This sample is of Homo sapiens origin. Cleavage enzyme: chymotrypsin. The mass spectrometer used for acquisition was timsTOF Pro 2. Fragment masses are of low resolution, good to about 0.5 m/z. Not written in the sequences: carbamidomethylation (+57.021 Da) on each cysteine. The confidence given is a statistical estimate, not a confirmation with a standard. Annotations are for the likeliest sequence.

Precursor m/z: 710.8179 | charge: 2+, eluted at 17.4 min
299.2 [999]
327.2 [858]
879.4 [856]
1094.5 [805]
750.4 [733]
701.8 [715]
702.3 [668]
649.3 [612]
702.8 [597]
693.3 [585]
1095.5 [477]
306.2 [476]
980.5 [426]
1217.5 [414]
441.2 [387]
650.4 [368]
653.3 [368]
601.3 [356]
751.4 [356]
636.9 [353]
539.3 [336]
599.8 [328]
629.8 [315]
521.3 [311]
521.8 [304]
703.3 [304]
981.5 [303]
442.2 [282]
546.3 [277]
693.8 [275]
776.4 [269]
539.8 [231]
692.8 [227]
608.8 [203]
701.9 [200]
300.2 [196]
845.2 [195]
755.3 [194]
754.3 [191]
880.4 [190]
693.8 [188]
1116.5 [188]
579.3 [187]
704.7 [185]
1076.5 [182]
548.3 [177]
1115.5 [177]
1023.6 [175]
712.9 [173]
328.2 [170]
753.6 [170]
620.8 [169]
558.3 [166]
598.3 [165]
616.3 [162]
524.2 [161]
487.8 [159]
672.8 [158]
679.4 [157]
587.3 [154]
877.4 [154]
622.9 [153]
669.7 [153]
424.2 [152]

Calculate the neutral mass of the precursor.
By the relation M = (m/z − 1.00728) × 2, M is 1419.621 Da.

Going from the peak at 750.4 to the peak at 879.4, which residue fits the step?
Taking the difference yields 129.0, in agreement with glutamate (E), residue mass 129.0.

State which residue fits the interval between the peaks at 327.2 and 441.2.
The residue mass of asparagine (N) is 114.0, which matches the gap of 114.0.

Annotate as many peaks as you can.
299.2  a_2
306.2  y_2
327.2  b_2
424.2  b_3-17
441.2  b_3
521.3  y_4
524.2  b_4-18
558.3  b_9^2
608.8  b_10^2
649.3  y_5
653.3  b_5-18
701.8  p-18^2
750.4  y_6
751.4  y_6 isotope
754.3  b_6-18
755.3  b_6-17
879.4  y_7
880.4  y_7 isotope
980.5  y_8
981.5  y_8 isotope
1076.5  y_9-18
1094.5  y_9
1095.5  y_9 isotope
1115.5  b_9

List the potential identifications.
YYNTETKQSTW (confidence 0.99)